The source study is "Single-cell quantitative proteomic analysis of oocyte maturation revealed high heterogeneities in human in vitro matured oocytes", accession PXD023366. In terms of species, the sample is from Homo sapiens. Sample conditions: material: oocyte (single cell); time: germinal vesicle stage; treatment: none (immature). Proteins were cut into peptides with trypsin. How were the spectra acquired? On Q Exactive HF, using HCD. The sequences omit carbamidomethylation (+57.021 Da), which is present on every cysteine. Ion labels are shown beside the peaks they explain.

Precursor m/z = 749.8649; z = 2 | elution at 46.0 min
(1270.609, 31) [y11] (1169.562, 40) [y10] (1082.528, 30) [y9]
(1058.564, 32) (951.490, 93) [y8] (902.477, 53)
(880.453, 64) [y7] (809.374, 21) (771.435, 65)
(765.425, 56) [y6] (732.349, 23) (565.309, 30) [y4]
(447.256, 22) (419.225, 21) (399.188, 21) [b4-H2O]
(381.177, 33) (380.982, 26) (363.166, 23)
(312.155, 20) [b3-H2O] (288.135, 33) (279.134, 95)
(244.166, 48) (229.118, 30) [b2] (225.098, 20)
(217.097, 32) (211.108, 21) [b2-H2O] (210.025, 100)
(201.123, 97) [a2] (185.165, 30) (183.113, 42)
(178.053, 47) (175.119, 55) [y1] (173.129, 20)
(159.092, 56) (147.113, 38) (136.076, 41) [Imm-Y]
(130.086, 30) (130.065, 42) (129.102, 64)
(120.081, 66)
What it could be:
* EVTSMADSLYNIR, 99%
Modifications: none; Chemical formula: C63H103N17O23S; Theoretical neutral mass: 1497.7133 Da; Precursor error: +1.3 ppm; Backbone bonds with an ion: 8 of 12; Protein: Calmodulin-regulated spectrin-associated protein 1 (CAMSAP1, Q5T5Y3); Residues: 275-287; Organism: Homo sapiens; Observed mass: 1497.715 Da; Stretches of unproven order: E1-V2, S8-L9, Y10-I12